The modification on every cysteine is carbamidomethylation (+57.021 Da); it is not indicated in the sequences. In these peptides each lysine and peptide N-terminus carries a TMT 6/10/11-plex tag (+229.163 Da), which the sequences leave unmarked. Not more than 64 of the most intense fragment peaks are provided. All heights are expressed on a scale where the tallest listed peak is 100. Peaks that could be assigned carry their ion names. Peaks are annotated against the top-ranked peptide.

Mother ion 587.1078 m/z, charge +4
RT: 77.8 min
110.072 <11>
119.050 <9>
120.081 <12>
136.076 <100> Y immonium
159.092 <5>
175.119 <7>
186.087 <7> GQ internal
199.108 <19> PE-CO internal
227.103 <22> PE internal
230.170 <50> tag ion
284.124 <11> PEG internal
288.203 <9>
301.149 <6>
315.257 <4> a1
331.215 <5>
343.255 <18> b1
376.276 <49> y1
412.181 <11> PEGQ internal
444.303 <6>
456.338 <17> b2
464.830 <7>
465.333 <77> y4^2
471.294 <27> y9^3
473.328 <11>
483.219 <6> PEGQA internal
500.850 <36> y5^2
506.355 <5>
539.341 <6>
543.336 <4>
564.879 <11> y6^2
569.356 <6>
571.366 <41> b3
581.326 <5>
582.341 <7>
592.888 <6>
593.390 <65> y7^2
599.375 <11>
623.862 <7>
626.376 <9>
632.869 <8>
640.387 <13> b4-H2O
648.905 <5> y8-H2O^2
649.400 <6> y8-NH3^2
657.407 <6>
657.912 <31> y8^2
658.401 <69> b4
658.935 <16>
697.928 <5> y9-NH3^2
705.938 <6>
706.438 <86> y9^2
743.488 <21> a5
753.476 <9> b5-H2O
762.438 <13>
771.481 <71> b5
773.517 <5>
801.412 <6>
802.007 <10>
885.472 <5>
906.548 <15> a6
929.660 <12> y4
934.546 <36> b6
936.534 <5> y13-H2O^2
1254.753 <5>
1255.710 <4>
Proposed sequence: LIN(deam)SLYPEGQAPVKK
P(correct): 0.99
PTMs: deamidation on N3 | Elemental formula: C100[13C]12H184N21[15N]3O29 | Calculated mass: 2344.3975 Da | Error: +2.0 ppm | Bonds covered: 12 of 14 | Protein: Transgelin-2 (Tagln2, Q9WVA4) | Location: 65-79 | Neutral mass: 2344.402 Da | Order not fixed by the main ion series: P12-K14

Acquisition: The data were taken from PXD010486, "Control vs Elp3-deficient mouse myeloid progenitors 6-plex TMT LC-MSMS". The biological material was derived from Mus musculus. The sample: material: bone marrow myeloid progenitor cells (Lineage- Sca1- Kit+); genotypes mixed: control (Elp3 floxed) and Elp3-deficient (Elp3 floxed vav-iCre), 3 each. Proteolysis: trypsin. Run on Q Exactive.